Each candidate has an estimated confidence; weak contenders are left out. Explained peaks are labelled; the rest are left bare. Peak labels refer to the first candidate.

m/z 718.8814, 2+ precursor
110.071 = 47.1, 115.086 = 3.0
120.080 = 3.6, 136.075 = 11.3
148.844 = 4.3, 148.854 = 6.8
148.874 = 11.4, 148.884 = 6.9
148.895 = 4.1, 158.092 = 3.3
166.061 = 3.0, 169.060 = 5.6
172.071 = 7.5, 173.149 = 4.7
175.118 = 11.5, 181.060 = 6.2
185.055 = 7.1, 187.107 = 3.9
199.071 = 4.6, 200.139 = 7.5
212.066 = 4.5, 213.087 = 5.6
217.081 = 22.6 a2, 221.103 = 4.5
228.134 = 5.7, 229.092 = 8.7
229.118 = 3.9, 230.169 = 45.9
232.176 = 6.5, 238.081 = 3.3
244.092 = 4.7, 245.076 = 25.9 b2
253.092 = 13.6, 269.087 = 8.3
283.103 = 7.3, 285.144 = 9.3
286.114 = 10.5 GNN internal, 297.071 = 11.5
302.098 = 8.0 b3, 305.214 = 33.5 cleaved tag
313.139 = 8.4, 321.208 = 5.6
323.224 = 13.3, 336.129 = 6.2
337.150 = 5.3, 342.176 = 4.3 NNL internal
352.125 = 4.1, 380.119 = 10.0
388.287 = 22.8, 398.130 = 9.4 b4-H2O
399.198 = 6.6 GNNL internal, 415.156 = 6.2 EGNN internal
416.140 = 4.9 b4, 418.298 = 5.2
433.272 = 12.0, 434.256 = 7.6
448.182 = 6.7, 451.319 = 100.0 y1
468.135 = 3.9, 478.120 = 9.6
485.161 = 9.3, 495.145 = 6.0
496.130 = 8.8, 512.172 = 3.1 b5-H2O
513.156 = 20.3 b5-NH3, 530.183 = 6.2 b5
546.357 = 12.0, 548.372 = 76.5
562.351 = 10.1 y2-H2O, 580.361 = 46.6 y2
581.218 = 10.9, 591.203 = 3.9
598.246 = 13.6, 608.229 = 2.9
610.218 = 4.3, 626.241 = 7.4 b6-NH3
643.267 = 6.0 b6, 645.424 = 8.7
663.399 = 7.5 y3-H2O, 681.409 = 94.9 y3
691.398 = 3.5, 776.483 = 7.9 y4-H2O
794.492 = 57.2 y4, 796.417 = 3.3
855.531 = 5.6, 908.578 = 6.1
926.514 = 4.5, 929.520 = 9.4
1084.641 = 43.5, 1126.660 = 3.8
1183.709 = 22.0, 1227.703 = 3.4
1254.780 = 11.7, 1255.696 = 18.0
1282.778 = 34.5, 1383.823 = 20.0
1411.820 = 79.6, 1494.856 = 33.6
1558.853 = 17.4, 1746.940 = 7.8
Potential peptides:
* DEGNNLLTEK[TMTpro] (very strong, 99%)
Chemical formula: C54[13C]7H102N14[15N]2O23
Intensity explained: 35%
Bond coverage: 8 of 9
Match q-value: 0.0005
Protein's organism: Mus musculus

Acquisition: Species sampled: Mus musculus. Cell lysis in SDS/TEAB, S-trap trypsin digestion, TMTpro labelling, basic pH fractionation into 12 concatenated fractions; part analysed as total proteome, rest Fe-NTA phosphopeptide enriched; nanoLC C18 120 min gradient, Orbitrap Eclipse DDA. The sample: material: chondrocytes; extract: total protein (unenriched); fraction: 11. The proteins were cleaved with trypsin.